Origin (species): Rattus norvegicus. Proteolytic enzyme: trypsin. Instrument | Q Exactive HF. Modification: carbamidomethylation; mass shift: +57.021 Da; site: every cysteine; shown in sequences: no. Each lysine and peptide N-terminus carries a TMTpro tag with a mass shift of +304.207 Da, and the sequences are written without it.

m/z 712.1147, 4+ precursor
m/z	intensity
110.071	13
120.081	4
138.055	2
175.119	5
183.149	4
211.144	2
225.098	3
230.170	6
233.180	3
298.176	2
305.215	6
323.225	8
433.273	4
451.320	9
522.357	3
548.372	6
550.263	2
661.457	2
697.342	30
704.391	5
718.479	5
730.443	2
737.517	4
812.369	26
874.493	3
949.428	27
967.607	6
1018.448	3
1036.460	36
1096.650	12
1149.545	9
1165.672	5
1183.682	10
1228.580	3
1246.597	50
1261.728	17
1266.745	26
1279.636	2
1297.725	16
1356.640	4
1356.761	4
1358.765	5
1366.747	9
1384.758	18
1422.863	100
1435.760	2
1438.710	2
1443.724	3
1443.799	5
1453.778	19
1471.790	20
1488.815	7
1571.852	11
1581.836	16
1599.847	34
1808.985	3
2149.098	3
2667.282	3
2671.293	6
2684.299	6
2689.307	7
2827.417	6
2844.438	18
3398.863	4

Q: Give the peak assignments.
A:
  110.071 Imm-H
  120.081 Imm-F
  175.119 y1
  183.149 int(PL-CO)
  211.144 int(PL)
  225.098 int(SH)
  298.176 int(PLS)
  305.215 cleaved tag
  550.263 int(PLSHD)
  697.342 y6
  737.517 b1
  812.369 y7
  949.428 y8
  967.607 b3
  1018.448 y9-H2O
  1036.460 y9
  1096.650 b4
  1149.545 y10
  1165.672 b5-H2O
  1183.682 b5
  1228.580 y11-H2O
  1246.597 y11
  1297.725 b6
  1356.640 y12-H2O
  1356.761 a7
  1366.747 b7-H2O
  1384.758 b7
  1443.799 a8
  1453.778 b8-H2O
  1471.790 b8
  1571.852 a9
  1581.836 b9-H2O
  1599.847 b9
  2149.098 b14

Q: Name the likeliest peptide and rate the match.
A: KTEESNSSQPLSHDGGFFNR [0.99]

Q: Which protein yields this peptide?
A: G kinase-anchoring protein 1 (Gkap1, Q5XIG5), residues 193 to 212; number of other genes with the same peptide: 1.

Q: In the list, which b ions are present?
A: b1, b3, b4, b5, b6, b7, b8, b9 and b14.